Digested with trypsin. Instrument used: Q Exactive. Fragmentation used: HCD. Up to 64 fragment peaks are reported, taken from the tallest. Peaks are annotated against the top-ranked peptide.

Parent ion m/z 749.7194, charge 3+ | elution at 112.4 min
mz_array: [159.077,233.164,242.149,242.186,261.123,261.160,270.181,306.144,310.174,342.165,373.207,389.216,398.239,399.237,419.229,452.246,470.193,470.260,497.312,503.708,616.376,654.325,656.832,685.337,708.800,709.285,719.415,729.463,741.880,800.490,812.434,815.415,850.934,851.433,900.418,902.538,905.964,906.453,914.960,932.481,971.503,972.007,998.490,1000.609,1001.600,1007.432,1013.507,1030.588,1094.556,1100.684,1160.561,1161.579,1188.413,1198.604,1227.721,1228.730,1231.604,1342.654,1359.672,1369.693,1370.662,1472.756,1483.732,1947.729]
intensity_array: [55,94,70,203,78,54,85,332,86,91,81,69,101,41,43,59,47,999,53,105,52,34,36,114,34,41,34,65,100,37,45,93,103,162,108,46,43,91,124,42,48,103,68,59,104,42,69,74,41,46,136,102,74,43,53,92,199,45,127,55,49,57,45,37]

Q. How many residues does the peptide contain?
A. Its length is 21 residues.

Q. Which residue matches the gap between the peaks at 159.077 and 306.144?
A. They sit 147.067 apart, and that matches phenylalanine (F) (residue mass 147.068).

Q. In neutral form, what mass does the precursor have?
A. 2246.136 Da, the result of (m/z minus 1.00728) times 3.

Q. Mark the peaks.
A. y3+ +PEK = 373.207, y4+ +P = 470.260, y9+ = 998.490, y11+ +SL = 1198.604, y12++ +N = 656.832, y13++ +G = 685.337, y14++ +L = 741.880, y15++ +F = 815.415, y16++ +A = 850.934, y17++ +Q = 914.960, y18++ +L = 971.503, b2+ +SA = 159.077, b3+ +F = 306.144, b4+ +L = 419.229, y4-H2O+ = 452.246, y10-NH3+ = 1094.556, y17-H2O++ = 905.964, y17-NH3++ = 906.453, internal FL-CO = 233.164, internal LQ = 242.149, internal FL = 261.160, internal FLQ = 389.216, y16++ iso1 = 851.433, y18++ iso1 = 972.007

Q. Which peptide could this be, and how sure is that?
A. SAFLQAFLGNSLGEARDPPEK (prob. 0.99)

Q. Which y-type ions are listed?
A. y3, y4, y9, y11, y12, y13, y14, y15, y16, y17 and y18.

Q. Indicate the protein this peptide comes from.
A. Mitochondrial Rho GTPase 2 (Rhot2, Q8JZN7), residues 431 to 451; the same sequence is also encoded elsewhere (other genes: 1).